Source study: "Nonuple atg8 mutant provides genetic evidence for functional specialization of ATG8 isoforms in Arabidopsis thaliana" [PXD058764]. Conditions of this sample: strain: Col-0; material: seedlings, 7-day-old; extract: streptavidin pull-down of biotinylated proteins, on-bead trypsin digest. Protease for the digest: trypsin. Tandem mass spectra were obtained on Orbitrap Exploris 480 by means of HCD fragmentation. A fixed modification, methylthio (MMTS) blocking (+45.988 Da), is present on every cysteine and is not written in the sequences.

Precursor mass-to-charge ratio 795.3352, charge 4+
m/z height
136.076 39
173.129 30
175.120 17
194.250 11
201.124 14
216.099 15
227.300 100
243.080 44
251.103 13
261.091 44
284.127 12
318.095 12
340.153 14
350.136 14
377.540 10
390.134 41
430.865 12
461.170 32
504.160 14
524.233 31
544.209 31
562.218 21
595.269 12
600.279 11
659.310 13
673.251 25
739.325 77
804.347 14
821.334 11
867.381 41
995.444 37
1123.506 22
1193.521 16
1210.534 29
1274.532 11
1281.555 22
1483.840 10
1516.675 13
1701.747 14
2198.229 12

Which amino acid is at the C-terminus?
Arginine (R)

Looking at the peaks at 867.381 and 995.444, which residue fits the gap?
The observed gap, 128.063, agrees with the residue mass of glutamine (Q), 128.059.

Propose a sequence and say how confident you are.
- [Acetyl]-SMEATELQDLSDDADYAASQQQGSASMMR, very high, 99%

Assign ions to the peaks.
- 175.120: y1
- 524.233: y4
- 595.269: y5
- 739.325: y7
- 867.381: y8
- 995.444: y9
- 1123.506: y10
- 1210.534: y11
- 1701.747: y16
- 261.091: b2
- 390.134: b3
- 461.170: b4
- 562.218: b5
- 804.347: b7
- 243.080: b2-18
- 544.209: b5-18
- 673.251: b6-18
- 173.129: int. LS-28
- 201.124: int. LS
- 216.099: int. SQ
- 318.095: int. SDD
- 350.136: int. ADY
- 136.076: immonium Y

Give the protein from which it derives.
TBC1 domain family member 15 (At5g52580, F4KG91), residues 2 to 30 (shared; other genes: 2).